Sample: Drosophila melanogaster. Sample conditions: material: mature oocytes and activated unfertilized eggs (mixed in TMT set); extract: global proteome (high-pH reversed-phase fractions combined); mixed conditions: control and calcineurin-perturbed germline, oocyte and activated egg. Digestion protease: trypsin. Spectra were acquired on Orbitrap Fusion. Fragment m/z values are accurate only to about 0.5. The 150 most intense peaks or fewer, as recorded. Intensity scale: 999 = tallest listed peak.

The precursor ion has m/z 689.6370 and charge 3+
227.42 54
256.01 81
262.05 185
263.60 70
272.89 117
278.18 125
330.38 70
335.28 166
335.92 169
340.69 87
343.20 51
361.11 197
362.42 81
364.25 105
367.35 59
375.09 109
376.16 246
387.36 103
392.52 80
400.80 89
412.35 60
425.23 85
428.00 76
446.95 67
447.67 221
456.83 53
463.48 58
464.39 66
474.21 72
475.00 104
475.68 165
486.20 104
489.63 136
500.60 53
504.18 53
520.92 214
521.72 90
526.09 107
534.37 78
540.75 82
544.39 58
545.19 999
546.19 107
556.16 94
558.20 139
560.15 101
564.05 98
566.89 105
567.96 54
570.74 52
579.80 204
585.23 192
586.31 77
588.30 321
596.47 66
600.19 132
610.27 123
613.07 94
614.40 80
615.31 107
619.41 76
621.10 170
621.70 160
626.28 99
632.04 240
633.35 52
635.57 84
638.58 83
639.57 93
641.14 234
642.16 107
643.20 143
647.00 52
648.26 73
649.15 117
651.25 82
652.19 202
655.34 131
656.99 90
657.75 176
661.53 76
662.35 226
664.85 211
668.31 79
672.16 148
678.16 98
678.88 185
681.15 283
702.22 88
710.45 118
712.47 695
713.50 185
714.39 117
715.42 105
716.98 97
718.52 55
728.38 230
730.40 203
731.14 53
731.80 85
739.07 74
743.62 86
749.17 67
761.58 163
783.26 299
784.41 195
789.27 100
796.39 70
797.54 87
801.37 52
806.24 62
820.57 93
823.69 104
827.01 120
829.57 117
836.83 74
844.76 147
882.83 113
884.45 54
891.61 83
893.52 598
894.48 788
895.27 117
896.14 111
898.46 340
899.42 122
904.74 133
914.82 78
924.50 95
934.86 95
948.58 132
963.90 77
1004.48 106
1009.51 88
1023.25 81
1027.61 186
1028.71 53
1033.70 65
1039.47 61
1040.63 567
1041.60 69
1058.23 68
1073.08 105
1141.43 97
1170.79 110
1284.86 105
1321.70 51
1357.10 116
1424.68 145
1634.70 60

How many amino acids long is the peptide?
Peptide length = 15 residues.

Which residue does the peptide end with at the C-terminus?
The residue is arginine (R).

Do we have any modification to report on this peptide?
Yes, the peptide bears a TMT 6/10/11-plex tag on the N-terminus and phosphorylation on S10.

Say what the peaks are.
[(262.05, "y2"), (361.11, "y3"), (545.19, "y5"), (712.47, "y6"), (783.26, "y7"), (392.52, "y7++"), (898.46, "y8"), (1027.61, "y9"), (615.31, "b3"), (730.40, "b4"), (893.52, "b5"), (1040.63, "b6"), (643.20, "b8++"), (614.40, "y6-H3PO4"), (806.24, "y14-H3PO4++"), (1424.68, "b10-H3PO4"), (761.58, "b11-H3PO4++"), (801.37, "b11-H2O++"), (894.48, "b13-H2O++"), (546.19, "y5 isotope"), (713.50, "y6 isotope"), (784.41, "y7 isotope"), (899.42, "y8 isotope"), (1028.71, "y9 isotope"), (1041.60, "b6 isotope")]

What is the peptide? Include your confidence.
(tmt)-EQQDYFEDAS(ph)PSVSR
Estimated probability: 98%

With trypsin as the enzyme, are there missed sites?
None were missed.

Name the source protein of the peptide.
Prominin-like protein (promL, P82295), residues 933 to 947.